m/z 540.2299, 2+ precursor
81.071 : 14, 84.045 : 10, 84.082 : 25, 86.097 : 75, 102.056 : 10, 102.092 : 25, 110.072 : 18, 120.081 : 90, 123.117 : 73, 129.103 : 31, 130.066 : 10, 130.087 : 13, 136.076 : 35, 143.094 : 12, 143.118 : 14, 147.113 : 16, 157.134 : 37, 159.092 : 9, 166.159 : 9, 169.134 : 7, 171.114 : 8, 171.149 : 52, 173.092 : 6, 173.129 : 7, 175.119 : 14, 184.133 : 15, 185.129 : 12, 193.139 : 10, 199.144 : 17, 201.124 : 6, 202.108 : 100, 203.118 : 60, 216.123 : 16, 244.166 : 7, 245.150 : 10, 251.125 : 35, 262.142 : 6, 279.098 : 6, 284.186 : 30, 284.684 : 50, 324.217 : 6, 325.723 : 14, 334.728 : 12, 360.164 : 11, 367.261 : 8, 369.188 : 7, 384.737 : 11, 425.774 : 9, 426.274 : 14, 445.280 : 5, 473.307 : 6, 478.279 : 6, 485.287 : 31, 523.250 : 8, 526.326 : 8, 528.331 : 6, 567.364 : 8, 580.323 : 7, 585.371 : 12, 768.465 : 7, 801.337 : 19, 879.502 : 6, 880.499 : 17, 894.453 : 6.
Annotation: 84.08 immonium K-NH3; 120.08 immonium F; 129.10 y1-H2O; 130.09 y1-NH3; 136.08 immonium Y; 147.11 y1; 251.13 a2; 262.14 y2; 523.25 y4; 801.34 y6
Peptide candidates: {"FMYDNFDK": "99%"}
Modified residues: none; Formula: C50H66N10O15S; Mass error: +2.1 ppm; Explained intensity: 22%; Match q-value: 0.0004; Protein match: Rab6, RAB family GTPase (Rab6, D7FMQ4); Residues: 41-48; Protein's organism: Ectocarpus siliculosus; Residues whose order the peaks leave open: F1-M2, Y3-D4, N5-F6

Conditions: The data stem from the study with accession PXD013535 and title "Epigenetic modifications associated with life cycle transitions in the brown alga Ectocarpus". The sample derives from Ectocarpus siliculosus. Conditions of this sample: strain: Ec32; material: histones from isolated nuclei; extract: acid-extracted histones, SDS-PAGE gel band, protease digest. Cleaved with trypsin. Precursors were fragmented using HCD; instrument: Q Exactive HF-X.